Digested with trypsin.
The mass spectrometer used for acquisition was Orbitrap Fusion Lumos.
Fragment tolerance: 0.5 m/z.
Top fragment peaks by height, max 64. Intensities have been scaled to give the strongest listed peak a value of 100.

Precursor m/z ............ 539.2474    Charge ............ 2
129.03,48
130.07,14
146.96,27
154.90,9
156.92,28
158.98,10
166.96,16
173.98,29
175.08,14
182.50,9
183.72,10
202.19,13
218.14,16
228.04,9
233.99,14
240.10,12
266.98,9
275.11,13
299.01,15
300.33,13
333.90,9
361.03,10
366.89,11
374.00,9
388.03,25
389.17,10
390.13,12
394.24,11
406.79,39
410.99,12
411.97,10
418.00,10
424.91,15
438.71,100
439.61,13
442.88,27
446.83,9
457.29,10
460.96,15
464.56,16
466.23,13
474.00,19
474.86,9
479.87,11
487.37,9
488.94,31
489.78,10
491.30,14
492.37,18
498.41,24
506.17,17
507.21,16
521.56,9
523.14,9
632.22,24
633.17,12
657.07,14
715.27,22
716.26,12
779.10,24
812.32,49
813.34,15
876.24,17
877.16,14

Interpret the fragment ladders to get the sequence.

Charge 2+ and m/z 539.2474 put the neutral mass of the precursor at 1076.480 Da.

The y series is read from the C-terminus and starts from water plus a proton (19.018):
y1 146.96: +127.94 = K/Q
y2 218.14: +71.18 = A
y3 275.11: +56.97 = G
y4 388.03: +112.92 = L/I
y6 632.22: +244.19 = a gap that may be D + E, or F + P, or L/I + M, or M(+15.99) + P (this step gives no order)
y7 779.10: +146.88 = a mass that would fit F, or M(+15.99)
y8 876.24: +97.14 = P
Last y -> MH+ (whole peptide): 201.25 = a gap that may be N + S (this step gives no order)

So far the sequence reads (201.25 Da)P(146.88 Da)(244.19 Da)LGA(K/Q), with masses in place of the unread parts. L = Leu or Ile.

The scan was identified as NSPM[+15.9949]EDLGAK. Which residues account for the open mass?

The gap of 201.25 is NS, calculated 201.075.
The gap of 146.88 is M[+15.9949], calculated 147.035.
The gap of 244.19 is ED, calculated 244.070.
The peptide's calculated mass is 1076.481 Da.

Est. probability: 99%
Annotation:
- 129.03: y1-H2O
- 146.96: y1
- 173.98: a2
- 218.14: y2
- 275.11: y3
- 299.01: b3
- 388.03: y4
- 390.13: y7++
- 418.00: a4
- 438.71: y8++
- 632.22: y6
- 633.17: y6 isotope
- 779.10: y7
- 876.24: y8